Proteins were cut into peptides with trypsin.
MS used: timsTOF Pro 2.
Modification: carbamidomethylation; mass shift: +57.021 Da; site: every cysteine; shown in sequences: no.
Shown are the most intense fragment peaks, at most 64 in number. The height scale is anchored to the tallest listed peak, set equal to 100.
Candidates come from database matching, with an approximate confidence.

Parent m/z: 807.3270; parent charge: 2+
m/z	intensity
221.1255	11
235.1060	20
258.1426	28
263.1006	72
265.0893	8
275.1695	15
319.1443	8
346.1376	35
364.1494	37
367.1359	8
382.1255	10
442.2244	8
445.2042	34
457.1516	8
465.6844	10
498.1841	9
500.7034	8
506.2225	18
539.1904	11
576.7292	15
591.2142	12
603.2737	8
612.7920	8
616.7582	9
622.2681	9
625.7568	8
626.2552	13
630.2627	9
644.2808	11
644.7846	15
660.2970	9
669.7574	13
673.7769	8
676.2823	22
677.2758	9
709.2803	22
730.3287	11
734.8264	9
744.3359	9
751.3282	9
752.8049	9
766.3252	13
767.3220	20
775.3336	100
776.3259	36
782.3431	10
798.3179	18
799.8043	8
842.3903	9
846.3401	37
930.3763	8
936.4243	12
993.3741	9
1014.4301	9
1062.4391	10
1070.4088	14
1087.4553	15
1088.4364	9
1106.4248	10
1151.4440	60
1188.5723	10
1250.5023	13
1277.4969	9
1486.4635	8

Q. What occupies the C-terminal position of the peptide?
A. K (lysine).

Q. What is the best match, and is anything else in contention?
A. DFTVSAM(+15.99)HGDM(+15.99)DQK [99%]

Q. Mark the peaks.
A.
ion	m/z
a2	235.1060
y2-NH3	258.1426
b2	263.1006
y2	275.1695
b3-H2O	346.1376
b3	364.1494
b4-H2O	445.2042
internal M(+15.99)HGD	457.1516
b6-H2O	603.2737
y11-H2O++	616.7582
y11++	625.7568
y12-CH4SO++	644.2808
y12-CH4SO++ 13C	644.7846
y12++	676.2823
y6	709.2803
p-CH4SO++	775.3336
y7-CH4SO	782.3431
p-H2O++	798.3179
y7	846.3401
y8	993.3741
y10	1151.4440
y11	1250.5023